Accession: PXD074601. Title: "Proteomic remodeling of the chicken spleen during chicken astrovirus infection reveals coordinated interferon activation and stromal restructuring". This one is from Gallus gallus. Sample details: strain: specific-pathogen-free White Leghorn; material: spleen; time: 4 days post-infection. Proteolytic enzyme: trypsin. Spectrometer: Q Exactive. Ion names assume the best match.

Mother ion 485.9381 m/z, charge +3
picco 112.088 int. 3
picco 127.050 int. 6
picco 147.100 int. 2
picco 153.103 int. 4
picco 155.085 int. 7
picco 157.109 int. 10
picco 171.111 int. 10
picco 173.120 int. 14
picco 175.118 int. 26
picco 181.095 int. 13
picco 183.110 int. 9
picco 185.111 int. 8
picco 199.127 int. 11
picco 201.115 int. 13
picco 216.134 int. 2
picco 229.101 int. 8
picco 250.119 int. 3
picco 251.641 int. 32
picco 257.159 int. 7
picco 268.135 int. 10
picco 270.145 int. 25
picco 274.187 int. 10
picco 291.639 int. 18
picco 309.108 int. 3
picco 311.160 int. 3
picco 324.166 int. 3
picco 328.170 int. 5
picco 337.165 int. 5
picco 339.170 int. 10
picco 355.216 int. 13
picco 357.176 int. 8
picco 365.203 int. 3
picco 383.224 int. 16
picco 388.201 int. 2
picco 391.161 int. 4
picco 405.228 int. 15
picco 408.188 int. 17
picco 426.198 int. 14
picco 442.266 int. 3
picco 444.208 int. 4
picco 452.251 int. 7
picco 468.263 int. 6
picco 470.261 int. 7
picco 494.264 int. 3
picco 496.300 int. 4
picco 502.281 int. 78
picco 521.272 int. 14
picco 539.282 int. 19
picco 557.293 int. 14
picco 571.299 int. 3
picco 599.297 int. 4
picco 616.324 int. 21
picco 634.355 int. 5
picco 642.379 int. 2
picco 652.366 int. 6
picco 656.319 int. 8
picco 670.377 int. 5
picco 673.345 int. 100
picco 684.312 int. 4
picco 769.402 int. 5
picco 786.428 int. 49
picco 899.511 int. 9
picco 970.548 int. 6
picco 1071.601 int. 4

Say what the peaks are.
175.12 (y1 +R), 274.19 (y2 +V), 405.23 (y3 +M), 502.28 (y4 +P), 251.64 (y4²⁺), 616.32 (y5 +N), 673.35 (y6 +G), 786.43 (y7 +L), 899.51 (y8 +I), 970.55 (y9 +A), 1071.60 (y10 +T), 557.29 (b6), 670.38 (b7 +I), 157.11 (y1-H2O), 257.16 (y2-NH3), 388.20 (y3-NH3), 599.30 (y5-NH3), 656.32 (y6-NH3), 769.40 (y7-NH3), 183.11 (b2-H2O), 270.15 (b3-H2O), 539.28 (b6-H2O), 652.37 (b7-H2O), 642.38 (a7), 171.11 (internal LG), 229.10 (internal PM), 328.17 (internal PMV), 357.18 (internal SPTA), 112.09 (immonium R-NH3)

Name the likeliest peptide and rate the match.
1) LSSPTAILGNPMVR (confidence 0.99)

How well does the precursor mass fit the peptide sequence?
The deviation from the calculated m/z of 485.9378 is +0.6 ppm.

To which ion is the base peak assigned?
m/z 673.345 is labelled y6, which refers to the last 6 residues (GNPMVR), charge 1+.